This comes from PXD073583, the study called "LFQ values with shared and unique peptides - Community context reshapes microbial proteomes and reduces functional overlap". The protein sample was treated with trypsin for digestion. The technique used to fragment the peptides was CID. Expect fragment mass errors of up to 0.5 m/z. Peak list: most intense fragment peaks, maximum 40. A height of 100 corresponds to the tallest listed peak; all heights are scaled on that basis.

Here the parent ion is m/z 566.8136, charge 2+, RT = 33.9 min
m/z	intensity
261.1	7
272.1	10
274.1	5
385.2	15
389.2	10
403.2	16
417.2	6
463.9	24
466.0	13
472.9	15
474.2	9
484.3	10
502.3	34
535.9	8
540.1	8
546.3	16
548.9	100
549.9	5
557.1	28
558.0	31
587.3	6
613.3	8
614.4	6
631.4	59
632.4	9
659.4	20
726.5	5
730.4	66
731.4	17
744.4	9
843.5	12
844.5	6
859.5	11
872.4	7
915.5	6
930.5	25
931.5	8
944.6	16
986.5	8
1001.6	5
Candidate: STTLVELQNK [99%]
Formula: C48H85N13O18
Mass error: -0.8 ppm
Bond coverage: 7 of 9
From protein: Uncharacterized conserved protein YaaN involved in tellurite resistance (SAMN02745229_02829, A0A1M5ZYL4)
Taxon: Butyrivibrio fibrisolvens
Neutral mass: 1131.613 Da
Order not fixed by the main ion series: S1-T2, E6-L7
Matched peaks: {"y6": 730.4, "y5": 631.4, "y4 or b5": 502.3, "precursor-H2O^2": 558.0, "y8-H2O^2": 463.9, "y6+i": 731.4, "b4": 403.2, "y8": 944.6, "b4-H2O": 385.2, "y8^2": 472.9, "y7": 843.5, "b5-H2O or y4-H2O": 484.3, "y3": 389.2, "b3-H2O": 272.1, "y5+i": 632.4, "b7": 744.4, "b6-H2O or y5-H2O": 613.3, "b9": 986.5, "b8": 872.4, "y2": 261.1, "b7-H2O": 726.5}